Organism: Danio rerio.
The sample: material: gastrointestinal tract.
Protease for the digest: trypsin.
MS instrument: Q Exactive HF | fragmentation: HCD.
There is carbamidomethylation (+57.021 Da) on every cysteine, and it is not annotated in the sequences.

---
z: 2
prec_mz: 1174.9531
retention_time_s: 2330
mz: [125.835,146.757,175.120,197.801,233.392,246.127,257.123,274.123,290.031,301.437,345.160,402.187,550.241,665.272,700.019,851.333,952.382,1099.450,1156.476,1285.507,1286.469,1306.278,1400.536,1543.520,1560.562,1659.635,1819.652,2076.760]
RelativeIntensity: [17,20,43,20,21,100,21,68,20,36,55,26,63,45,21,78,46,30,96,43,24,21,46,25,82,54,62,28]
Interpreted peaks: 175.120 = y1 | 550.241 = y4 | 665.272 = y5 | 851.333 = y7 | 952.382 = y8 | 1099.450 = y9 | 1156.476 = y10 | 1285.507 = y11 | 1400.536 = y12 | 1560.562 = y13 | 1659.635 = y14 | 1819.652 = y15 | 274.123 = b2 | 345.160 = b3 | 402.187 = b4 | 1543.520 = y13-NH3 | 246.127 = a2 | 257.123 = AGQ internal
Peptide: CIAGQCVCDEGFTGEDCSQR (0.99)
Modifications: only the fixed ones
Elemental formula: C90H141N29O37S4
Matched intensity: 81%
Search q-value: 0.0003
Protein's organism: Danio rerio